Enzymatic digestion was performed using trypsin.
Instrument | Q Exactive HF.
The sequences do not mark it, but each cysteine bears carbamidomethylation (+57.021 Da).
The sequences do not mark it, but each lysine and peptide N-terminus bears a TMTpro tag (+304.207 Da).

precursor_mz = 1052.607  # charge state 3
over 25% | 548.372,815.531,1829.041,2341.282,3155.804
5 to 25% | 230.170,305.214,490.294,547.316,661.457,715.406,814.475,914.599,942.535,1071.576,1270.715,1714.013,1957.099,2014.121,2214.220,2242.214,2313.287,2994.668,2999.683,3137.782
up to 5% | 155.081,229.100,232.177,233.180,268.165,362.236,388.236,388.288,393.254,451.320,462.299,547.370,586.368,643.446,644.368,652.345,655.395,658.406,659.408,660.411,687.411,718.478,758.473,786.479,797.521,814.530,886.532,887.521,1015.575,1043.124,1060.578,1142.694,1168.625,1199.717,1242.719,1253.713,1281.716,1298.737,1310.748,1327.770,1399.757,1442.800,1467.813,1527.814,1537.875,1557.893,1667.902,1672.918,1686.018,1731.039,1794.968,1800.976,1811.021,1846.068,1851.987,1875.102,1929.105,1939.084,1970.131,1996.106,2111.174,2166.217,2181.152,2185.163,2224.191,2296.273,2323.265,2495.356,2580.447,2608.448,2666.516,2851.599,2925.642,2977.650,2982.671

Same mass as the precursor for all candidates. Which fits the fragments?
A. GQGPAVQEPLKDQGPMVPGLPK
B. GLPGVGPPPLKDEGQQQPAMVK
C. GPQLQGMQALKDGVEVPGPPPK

A fits best.

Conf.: 99%
Interpreted peaks: 155.081 = internal-GP | 229.100 = internal-PM | 268.165 = internal-PAV | 305.214 = cleaved tag | 362.236 = b1 | 451.320 = y1 | 462.299 = a2 | 490.294 = b2 | 547.316 = b3 | 548.372 = y2 | 643.446 = y3-H2O | 644.368 = b4 | 661.457 = y3 | 687.411 = a5 | 715.406 = b5 | 718.478 = y4 | 758.473 = internal-PLKD | 786.479 = a6 | 814.475 = b6 | 815.531 = y5 | 886.532 = internal-PLKDQ | 914.599 = y6 | 942.535 = b7 | 1043.124 = y14^2+ | 1071.576 = b8 | 1142.694 = y8 | 1168.625 = b9 | 1199.717 = y9 | 1253.713 = a10 | 1281.716 = b10 | 1310.748 = y10-NH3 | 1327.770 = y10 | 1442.800 = y11 | 1686.018 = a11 | 1714.013 = b11 | 1811.021 = b12-H2O | 1829.041 = b12 | 1875.102 = y12 | 1929.105 = a13 | 1939.084 = b13-H2O | 1957.099 = b13 | 1996.106 = b14-H2O | 2014.121 = b14 | 2111.174 = b15 | 2214.220 = a16 | 2224.191 = b16-H2O | 2242.214 = b16 | 2313.287 = a17 | 2323.265 = b17-H2O | 2341.282 = b17 | 2495.356 = b19 | 2580.447 = a20 | 2608.448 = b20 | 2666.516 = y20 | 3155.804 = precursor